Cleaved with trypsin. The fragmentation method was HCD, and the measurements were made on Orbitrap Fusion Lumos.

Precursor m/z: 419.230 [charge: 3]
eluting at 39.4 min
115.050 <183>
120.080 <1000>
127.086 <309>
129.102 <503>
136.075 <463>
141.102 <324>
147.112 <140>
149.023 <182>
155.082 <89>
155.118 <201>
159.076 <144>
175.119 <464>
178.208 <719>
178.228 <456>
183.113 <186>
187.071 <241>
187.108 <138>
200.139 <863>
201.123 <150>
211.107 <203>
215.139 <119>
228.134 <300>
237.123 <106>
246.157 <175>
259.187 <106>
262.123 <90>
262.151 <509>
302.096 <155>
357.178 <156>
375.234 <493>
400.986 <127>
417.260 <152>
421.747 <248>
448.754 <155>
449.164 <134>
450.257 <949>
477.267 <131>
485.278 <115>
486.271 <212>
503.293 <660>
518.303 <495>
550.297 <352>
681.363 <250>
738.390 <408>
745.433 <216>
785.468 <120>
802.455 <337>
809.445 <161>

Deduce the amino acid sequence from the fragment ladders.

Taking the precursor at m/z 419.230 with its charge of 3+, we get a neutral mass of 1254.668 Da.

y series, C-terminal residue first, counted from water plus a proton (19.018):
y1 175.119: +156.101 = R
y2 262.151: +87.032 = S
y3 375.234: +113.083 = L/I
y4 503.293: +128.059 = Q
y 745.433: +242.140 = a gap (could be E + L/I, or K + N, in either order)
y 802.455: +57.022 = G
From the last y ion to the whole peptide (MH+): 453.22 = a gap (residues unknown)

Here is the b series, read from the N-terminus and starting from a proton (1.007):
b2 228.134: +227.127 = a gap (could be A + R, or L/I + N, or Q + V, in either order)
b3 357.178: +129.044 = E

b 357.178 plus y 802.455 differs from the neutral mass plus two protons by 97.05 = P

Partial sequence: [227.127]EPG[242.140]QLSR. Mass does not tell L from I, so L stands for either.

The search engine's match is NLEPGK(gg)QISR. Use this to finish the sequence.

- NL: calculated 227.127, observed 227.127
- K(gg): calculated 242.138, observed 242.140
Total: 1254.668 Da calculated, 1254.668 Da from the precursor.

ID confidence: 0.99
Explained peaks: 175.12 = y1; 262.15 = y2; 375.23 = y3; 503.29 = y4; 745.43 = y5; 802.46 = y6; 450.26 = y7²⁺; 228.13 = b2; 357.18 = b3; 486.27 = y4-NH3; 211.11 = b2-NH3; 200.14 = a2